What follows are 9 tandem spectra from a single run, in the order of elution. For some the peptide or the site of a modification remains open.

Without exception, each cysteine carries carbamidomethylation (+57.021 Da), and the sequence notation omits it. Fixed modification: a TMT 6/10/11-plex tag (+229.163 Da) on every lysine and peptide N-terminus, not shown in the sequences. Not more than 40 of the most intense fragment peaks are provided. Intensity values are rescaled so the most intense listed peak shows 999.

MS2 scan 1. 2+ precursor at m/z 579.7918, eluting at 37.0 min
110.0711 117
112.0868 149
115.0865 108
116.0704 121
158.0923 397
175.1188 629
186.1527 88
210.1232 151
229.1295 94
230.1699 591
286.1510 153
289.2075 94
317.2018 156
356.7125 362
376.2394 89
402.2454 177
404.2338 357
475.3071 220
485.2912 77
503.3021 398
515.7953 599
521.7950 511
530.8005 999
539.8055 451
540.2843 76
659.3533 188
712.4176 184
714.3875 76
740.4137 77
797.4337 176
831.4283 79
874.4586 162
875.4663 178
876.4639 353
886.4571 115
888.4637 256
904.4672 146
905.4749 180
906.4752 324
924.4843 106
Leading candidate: SSVSS[Phospho]VGAR
Confidence in the match: probable
Other candidates: SSVS[Phospho]SVGAR [unlikely]
Too few site-determining ions to place the modification firmly.
Precursor mass error: +4.0 ppm; Observed mass: 1157.569 Da; Order taken from the database: S4-S5, V6-A8
Matched peaks (first sequence):
110.0711 117 n/a
112.0868 149 immonium R-NH3
115.0865 108 n/a
116.0704 121 n/a
158.0923 397 y(1)-NH3+
175.1188 629 y(1)+
186.1527 88 n/a
210.1232 151 n/a
229.1295 94 y(2)-NH3+
230.1699 591 tag ion
286.1510 153 y(3)-NH3+
289.2075 94 a(1)+
317.2018 156 b(1)+
356.7125 362 n/a
376.2394 89 a(2)+
402.2454 177 y(4)+
404.2338 357 b(2)+
475.3071 220 a(3)+
485.2912 77 b(3)-H2O+
503.3021 398 b(3)+
515.7953 599 n/a
521.7950 511 n/a
530.8005 999 precursor-H3PO4++
539.8055 451 n/a
540.2843 76 n/a
659.3533 188 b(5)-H3PO4+
712.4176 184 n/a
714.3875 76 n/a
740.4137 77 n/a
797.4337 176 n/a
831.4283 79 n/a
874.4586 162 n/a
875.4663 178 n/a
876.4639 353 n/a
886.4571 115 n/a
888.4637 256 n/a
904.4672 146 n/a
905.4749 180 n/a
906.4752 324 n/a
924.4843 106 n/a

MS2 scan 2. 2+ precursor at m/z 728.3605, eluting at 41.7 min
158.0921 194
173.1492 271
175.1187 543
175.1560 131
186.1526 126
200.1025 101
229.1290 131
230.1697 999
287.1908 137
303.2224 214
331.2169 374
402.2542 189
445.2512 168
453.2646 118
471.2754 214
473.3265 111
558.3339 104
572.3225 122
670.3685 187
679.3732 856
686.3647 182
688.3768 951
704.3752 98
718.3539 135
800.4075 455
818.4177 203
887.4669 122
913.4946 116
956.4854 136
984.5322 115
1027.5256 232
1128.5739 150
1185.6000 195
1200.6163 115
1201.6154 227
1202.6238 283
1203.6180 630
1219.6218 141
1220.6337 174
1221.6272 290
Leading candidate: TAS[Phospho]TNNIAQAR
Confidence in the match: confident
Precursor mass error: -1.2 ppm; Organism: Homo sapiens; Observed mass: 1454.706 Da; Order taken from the database: T4-N6, A8-A10
Matched peaks:
158.0921 194 y(1)-NH3+
173.1492 271 n/a
175.1187 543 y(1)+
175.1560 131 n/a
186.1526 126 n/a
200.1025 101 internal-AQ
229.1290 131 y(2)-NH3+
230.1697 999 tag ion
287.1908 137 n/a
303.2224 214 a(1)+
331.2169 374 b(1)+
402.2542 189 b(2)+
445.2512 168 y(4)+
453.2646 118 n/a
471.2754 214 b(3)-H3PO4+
473.3265 111 n/a
558.3339 104 y(5)+
572.3225 122 b(4)-H3PO4+
670.3685 187 n/a
679.3732 856 precursor-H3PO4++
686.3647 182 b(5)-H3PO4+
688.3768 951 n/a
704.3752 98 n/a
718.3539 135 n/a
800.4075 455 b(6)-H3PO4+
818.4177 203 n/a
887.4669 122 y(8)+
913.4946 116 b(7)-H3PO4+
956.4854 136 y(9)-H3PO4+
984.5322 115 b(8)-H3PO4+
1027.5256 232 y(10)-H3PO4+
1128.5739 150 n/a
1185.6000 195 n/a
1200.6163 115 n/a
1201.6154 227 n/a
1202.6238 283 n/a
1203.6180 630 n/a
1219.6218 141 n/a
1220.6337 174 n/a
1221.6272 290 n/a

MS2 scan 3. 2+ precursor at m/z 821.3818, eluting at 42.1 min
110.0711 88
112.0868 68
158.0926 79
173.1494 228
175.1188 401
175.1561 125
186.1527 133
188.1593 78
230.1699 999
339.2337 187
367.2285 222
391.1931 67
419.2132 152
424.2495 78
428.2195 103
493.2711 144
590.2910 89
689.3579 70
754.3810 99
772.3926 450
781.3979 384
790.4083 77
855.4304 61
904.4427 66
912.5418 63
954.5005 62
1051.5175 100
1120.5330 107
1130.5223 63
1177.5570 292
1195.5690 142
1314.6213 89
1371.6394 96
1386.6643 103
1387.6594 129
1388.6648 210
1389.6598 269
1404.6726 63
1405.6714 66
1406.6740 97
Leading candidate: HGS[Phospho]FNTVQASER
Confidence in the match: confident
Precursor mass error: -1.2 ppm; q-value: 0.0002; Organism: Homo sapiens; Observed mass: 1640.749 Da; Order taken from the database: Q8-A9, S10-E11
Matched peaks:
110.0711 88 immonium H
112.0868 68 immonium R-NH3
158.0926 79 y(1)-NH3+
173.1494 228 n/a
175.1188 401 y(1)+
175.1561 125 n/a
186.1527 133 n/a
188.1593 78 n/a
230.1699 999 tag ion
339.2337 187 a(1)+
367.2285 222 b(1)+
391.1931 67 y(3)+
419.2132 152 n/a
424.2495 78 b(2)+
428.2195 103 b(6)-H3PO4++
493.2711 144 b(3)-H3PO4+
590.2910 89 y(5)+
689.3579 70 y(6)+
754.3810 99 b(5)-H3PO4+
772.3926 450 precursor-H3PO4++
781.3979 384 n/a
790.4083 77 y(7)+
855.4304 61 b(6)-H3PO4+
904.4427 66 y(8)+
912.5418 63 n/a
954.5005 62 b(7)-H3PO4+
1051.5175 100 y(9)+
1120.5330 107 y(10)-H3PO4+
1130.5223 63 n/a
1177.5570 292 y(11)-H3PO4+
1195.5690 142 n/a
1314.6213 89 n/a
1371.6394 96 n/a
1386.6643 103 n/a
1387.6594 129 n/a
1388.6648 210 n/a
1389.6598 269 n/a
1404.6726 63 n/a
1405.6714 66 n/a
1406.6740 97 n/a

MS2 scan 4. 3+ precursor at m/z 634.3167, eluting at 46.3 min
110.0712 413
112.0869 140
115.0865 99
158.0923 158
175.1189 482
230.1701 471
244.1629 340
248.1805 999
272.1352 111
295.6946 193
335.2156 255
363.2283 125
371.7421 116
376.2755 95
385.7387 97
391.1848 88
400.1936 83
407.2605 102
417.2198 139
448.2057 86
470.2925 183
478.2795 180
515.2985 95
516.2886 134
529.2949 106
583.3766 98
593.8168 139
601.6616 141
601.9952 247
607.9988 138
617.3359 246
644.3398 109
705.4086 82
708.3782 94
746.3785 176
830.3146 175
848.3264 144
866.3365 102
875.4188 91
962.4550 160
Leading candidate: TRLS[Phospho]TASEETVQNR
Confidence in the match: probable
Precursor mass error: +1.5 ppm; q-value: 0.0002; Organism: Homo sapiens; Observed mass: 1899.928 Da; Order taken from the database: T1-R2, L3-A6, Q12-N13
Matched peaks:
110.0712 413 n/a
112.0869 140 immonium R-NH3
115.0865 99 n/a
158.0923 158 y(1)-NH3+
175.1189 482 y(1)+
230.1701 471 tag ion
244.1629 340 b(2)++
248.1805 999 n/a
272.1352 111 y(2)-NH3+
295.6946 193 n/a
335.2156 255 b(4)-H3PO4++
363.2283 125 n/a
371.7421 116 n/a
376.2755 95 n/a
385.7387 97 b(5)-H3PO4++
391.1848 88 n/a
400.1936 83 y(3)-NH3+
407.2605 102 n/a
417.2198 139 y(3)+
448.2057 86 n/a
470.2925 183 b(2)-NH3+
478.2795 180 n/a
515.2985 95 n/a
516.2886 134 y(4)+
529.2949 106 b(8)-H3PO4++
583.3766 98 b(3)-NH3+
593.8168 139 b(9)-H3PO4++
601.6616 141 precursor-H3PO4+++
601.9952 247 precursor-H3PO4+++ M+1
607.9988 138 n/a
617.3359 246 y(5)+
644.3398 109 b(10)-H3PO4++
705.4086 82 n/a
708.3782 94 n/a
746.3785 176 y(6)+
830.3146 175 n/a
848.3264 144 n/a
866.3365 102 n/a
875.4188 91 y(7)+
962.4550 160 y(8)+

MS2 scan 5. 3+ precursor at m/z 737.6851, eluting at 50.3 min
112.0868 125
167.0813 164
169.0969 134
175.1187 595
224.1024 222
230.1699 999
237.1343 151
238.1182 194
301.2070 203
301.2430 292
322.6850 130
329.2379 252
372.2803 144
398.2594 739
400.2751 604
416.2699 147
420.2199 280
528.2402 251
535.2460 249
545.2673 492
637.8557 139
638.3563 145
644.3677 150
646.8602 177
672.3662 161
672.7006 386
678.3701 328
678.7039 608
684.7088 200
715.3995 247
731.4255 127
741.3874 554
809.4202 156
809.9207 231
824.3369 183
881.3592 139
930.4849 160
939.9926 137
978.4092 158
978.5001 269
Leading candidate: VS[Phospho]PTTSPRPAS[Phospho]PVPGSER
Confidence in the match: possible
Other candidates: VSPT[Phospho]TSPRPAS[Phospho]PVPGSER [unlikely]; VSPTTS[Phospho]PRPAS[Phospho]PVPGSER [unlikely]; VSPTT[Phospho]SPRPAS[Phospho]PVPGSER [unlikely]
Too few site-determining ions to place the modification firmly.
Organism: Homo sapiens; Observed mass: 2210.033 Da
Matched peaks (first sequence):
112.0868 125 immonium R-NH3
167.0813 164 n/a
169.0969 134 n/a
175.1187 595 y(1)+
224.1024 222 n/a
230.1699 999 tag ion
237.1343 151 n/a
238.1182 194 n/a
301.2070 203 n/a
301.2430 292 a(1)+
322.6850 130 n/a
329.2379 252 b(1)+
372.2803 144 n/a
398.2594 739 b(2)-H3PO4+
400.2751 604 n/a
416.2699 147 n/a
420.2199 280 n/a
528.2402 251 y(5)-NH3+
535.2460 249 n/a
545.2673 492 y(5)+
637.8557 139 n/a
638.3563 145 n/a
644.3677 150 n/a
646.8602 177 n/a
672.3662 161 n/a
672.7006 386 n/a
678.3701 328 n/a
678.7039 608 n/a
684.7088 200 n/a
715.3995 247 n/a
731.4255 127 n/a
741.3874 554 y(7)+
809.4202 156 y(16)-H3PO4++
809.9207 231 y(16)-H3PO4++ M+1
824.3369 183 n/a
881.3592 139 n/a
930.4849 160 n/a
939.9926 137 n/a
978.4092 158 n/a
978.5001 269 y(10)-H3PO4+

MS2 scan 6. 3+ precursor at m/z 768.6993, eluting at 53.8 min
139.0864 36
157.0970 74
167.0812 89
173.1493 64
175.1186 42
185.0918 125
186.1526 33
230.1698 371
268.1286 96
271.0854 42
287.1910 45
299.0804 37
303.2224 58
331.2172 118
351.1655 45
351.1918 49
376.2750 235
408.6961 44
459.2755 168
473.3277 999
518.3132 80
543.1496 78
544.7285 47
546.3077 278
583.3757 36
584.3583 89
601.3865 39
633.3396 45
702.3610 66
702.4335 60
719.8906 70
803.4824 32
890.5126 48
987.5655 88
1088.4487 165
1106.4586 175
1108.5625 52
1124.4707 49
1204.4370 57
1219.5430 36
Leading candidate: TQSSS[Phospho]CEDLPSTTQPK
Confidence in the match: probable
Precursor mass error: +0.1 ppm; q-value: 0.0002; Organism: Homo sapiens; Observed mass: 2303.076 Da; Order taken from the database: S5-D8
Matched peaks:
139.0864 36 n/a
157.0970 74 internal-PS-CO
167.0812 89 internal-PS-H2O
173.1493 64 n/a
175.1186 42 n/a
185.0918 125 internal-PS
186.1526 33 n/a
230.1698 371 tag ion
268.1286 96 n/a
271.0854 42 n/a
287.1910 45 n/a
299.0804 37 n/a
303.2224 58 a(1)+
331.2172 118 b(1)+
351.1655 45 n/a
351.1918 49 n/a
376.2750 235 y(1)+
408.6961 44 n/a
459.2755 168 b(2)+
473.3277 999 y(2)+
518.3132 80 a(3)+
543.1496 78 n/a
544.7285 47 n/a
546.3077 278 b(3)+
583.3757 36 y(3)-H2O+
584.3583 89 y(3)-NH3+
601.3865 39 y(3)+
633.3396 45 b(4)+
702.3610 66 b(5)-H3PO4+
702.4335 60 y(4)+
719.8906 70 n/a
803.4824 32 y(5)+
890.5126 48 y(6)+
987.5655 88 y(7)+
1088.4487 165 n/a
1106.4586 175 b(8)-H3PO4+
1108.5625 52 n/a
1124.4707 49 n/a
1204.4370 57 b(8)+
1219.5430 36 b(9)-H3PO4+

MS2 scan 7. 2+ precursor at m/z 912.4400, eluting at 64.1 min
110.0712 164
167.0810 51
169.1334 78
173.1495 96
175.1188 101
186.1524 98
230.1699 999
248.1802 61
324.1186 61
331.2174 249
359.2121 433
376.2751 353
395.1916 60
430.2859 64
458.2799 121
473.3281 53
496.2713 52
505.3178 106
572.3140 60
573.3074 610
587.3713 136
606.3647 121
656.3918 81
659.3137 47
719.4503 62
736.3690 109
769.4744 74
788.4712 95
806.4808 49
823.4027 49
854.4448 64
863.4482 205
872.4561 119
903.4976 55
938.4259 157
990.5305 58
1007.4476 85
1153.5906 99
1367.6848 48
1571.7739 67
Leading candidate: EVDYSDS[Phospho]LTEK
Confidence in the match: confident
Precursor mass error: +0.6 ppm; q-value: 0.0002; Organism: Homo sapiens; Observed mass: 1822.865 Da; Order taken from the database: none
Matched peaks:
110.0712 164 n/a
167.0810 51 n/a
169.1334 78 n/a
173.1495 96 n/a
175.1188 101 n/a
186.1524 98 n/a
230.1699 999 tag ion
248.1802 61 n/a
324.1186 61 n/a
331.2174 249 a(1)+
359.2121 433 b(1)+
376.2751 353 y(1)+
395.1916 60 n/a
430.2859 64 a(2)+
458.2799 121 b(2)+
473.3281 53 n/a
496.2713 52 n/a
505.3178 106 y(2)+
572.3140 60 n/a
573.3074 610 b(3)+
587.3713 136 n/a
606.3647 121 y(3)+
656.3918 81 n/a
659.3137 47 n/a
719.4503 62 y(4)+
736.3690 109 b(4)+
769.4744 74 n/a
788.4712 95 y(5)-H3PO4+
806.4808 49 n/a
823.4027 49 b(5)+
854.4448 64 n/a
863.4482 205 precursor-H3PO4++
872.4561 119 n/a
903.4976 55 y(6)-H3PO4+
938.4259 157 b(6)+
990.5305 58 y(7)-H3PO4+
1007.4476 85 b(7)-H3PO4+
1153.5906 99 y(8)-H3PO4+
1367.6848 48 y(10)-H3PO4+
1571.7739 67 n/a

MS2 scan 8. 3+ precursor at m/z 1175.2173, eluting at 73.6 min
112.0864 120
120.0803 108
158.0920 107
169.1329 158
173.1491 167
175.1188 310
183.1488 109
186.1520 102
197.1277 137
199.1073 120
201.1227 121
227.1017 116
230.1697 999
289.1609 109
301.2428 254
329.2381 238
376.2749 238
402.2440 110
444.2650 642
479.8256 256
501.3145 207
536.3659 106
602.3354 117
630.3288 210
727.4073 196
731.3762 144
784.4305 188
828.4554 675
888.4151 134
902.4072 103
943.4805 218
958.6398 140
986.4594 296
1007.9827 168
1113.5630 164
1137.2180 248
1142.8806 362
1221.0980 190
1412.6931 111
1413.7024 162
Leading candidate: VDGETAS[Phospho]DSESRAESAPLPVSADDTPEVLNR
Confidence in the match: possible
Other candidates: VDGETASDS[Phospho]ESRAESAPLPVSADDTPEVLNR [unlikely]; VDGETASDSESRAES[Phospho]APLPVSADDTPEVLNR [unlikely]; VDGETASDSES[Phospho]RAESAPLPVSADDTPEVLNR [unlikely]
Too few site-determining ions to place the modification firmly.
Organism: Homo sapiens; Observed mass: 3522.630 Da
Matched peaks (first sequence):
112.0864 120 immonium R-NH3
120.0803 108 n/a
158.0920 107 y(1)-NH3+
169.1329 158 internal-PV-CO
173.1491 167 n/a
175.1188 310 y(1)+
183.1488 109 n/a
186.1520 102 n/a
197.1277 137 internal-PV
199.1073 120 internal-TP
201.1227 121 n/a
227.1017 116 internal-PE
230.1697 999 tag ion
289.1609 109 y(2)+
301.2428 254 a(1)+
329.2381 238 b(1)+
376.2749 238 n/a
402.2440 110 y(3)+
444.2650 642 b(2)+
479.8256 256 n/a
501.3145 207 y(4)+
536.3659 106 n/a
602.3354 117 a(4)+
630.3288 210 b(4)+
727.4073 196 y(6)+
731.3762 144 b(5)+
784.4305 188 n/a
828.4554 675 y(7)+
888.4151 134 n/a
902.4072 103 b(16)-H3PO4++
943.4805 218 y(8)+
958.6398 140 n/a
986.4594 296 b(8)-H3PO4+
1007.9827 168 n/a
1113.5630 164 n/a
1137.2180 248 n/a
1142.8806 362 n/a
1221.0980 190 n/a
1412.6931 111 y(13)+
1413.7024 162 y(13)+ M+1

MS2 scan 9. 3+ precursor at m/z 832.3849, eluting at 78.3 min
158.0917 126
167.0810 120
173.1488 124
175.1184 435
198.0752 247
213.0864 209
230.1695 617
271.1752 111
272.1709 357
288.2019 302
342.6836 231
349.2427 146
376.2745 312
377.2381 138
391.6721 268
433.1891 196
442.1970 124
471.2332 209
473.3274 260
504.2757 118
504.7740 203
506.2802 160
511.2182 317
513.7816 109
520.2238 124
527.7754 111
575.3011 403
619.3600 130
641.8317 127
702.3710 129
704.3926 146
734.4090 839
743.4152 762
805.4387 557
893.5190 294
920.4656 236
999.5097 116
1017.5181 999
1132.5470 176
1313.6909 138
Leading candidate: RGS[Phospho]GDT[Phospho]SSLIDPDTSLSELR
Confidence in the match: unlikely
Other candidates: RGS[Phospho]GDTSS[Phospho]LIDPDTSLSELR [unlikely]; RGS[Phospho]GDTS[Phospho]SLIDPDTSLSELR [unlikely]; RGSGDT[Phospho]SS[Phospho]LIDPDTSLSELR [unlikely]
Too few site-determining ions to place the modification firmly.
Observed mass: 2494.133 Da
Matched peaks (first sequence):
158.0917 126 y(1)-NH3+
167.0810 120 n/a
173.1488 124 n/a
175.1184 435 y(1)+
198.0752 247 n/a
213.0864 209 n/a
230.1695 617 tag ion
271.1752 111 y(2)-NH3+
272.1709 357 n/a
288.2019 302 y(2)+
342.6836 231 b(5)-H3PO4++
349.2427 146 n/a
376.2745 312 n/a
377.2381 138 n/a
391.6721 268 b(5)++
433.1891 196 b(6)-H3PO4++
442.1970 124 n/a
471.2332 209 n/a
473.3274 260 n/a
504.2757 118 y(4)+
504.7740 203 n/a
506.2802 160 n/a
511.2182 317 n/a
513.7816 109 n/a
520.2238 124 b(8)-H3PO4++
527.7754 111 n/a
575.3011 403 n/a
619.3600 130 n/a
641.8317 127 n/a
702.3710 129 n/a
704.3926 146 y(6)+
734.4090 839 n/a
743.4152 762 n/a
805.4387 557 y(7)+
893.5190 294 n/a
920.4656 236 y(8)+
999.5097 116 y(9)-H2O+
1017.5181 999 y(9)+
1132.5470 176 y(10)+
1313.6909 138 n/a

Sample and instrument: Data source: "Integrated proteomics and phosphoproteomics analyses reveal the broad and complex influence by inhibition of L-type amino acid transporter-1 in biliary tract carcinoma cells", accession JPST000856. Sample species: Homo sapiens. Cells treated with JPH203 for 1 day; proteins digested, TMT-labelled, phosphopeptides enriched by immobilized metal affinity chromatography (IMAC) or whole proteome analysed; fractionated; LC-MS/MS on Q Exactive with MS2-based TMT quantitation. Conditions of this sample: strain: HuCCT1; material: biliary tract cancer cells; extract: IMAC phosphopeptide enrichment. Digestion protease: trypsin. The data come from Q Exactive.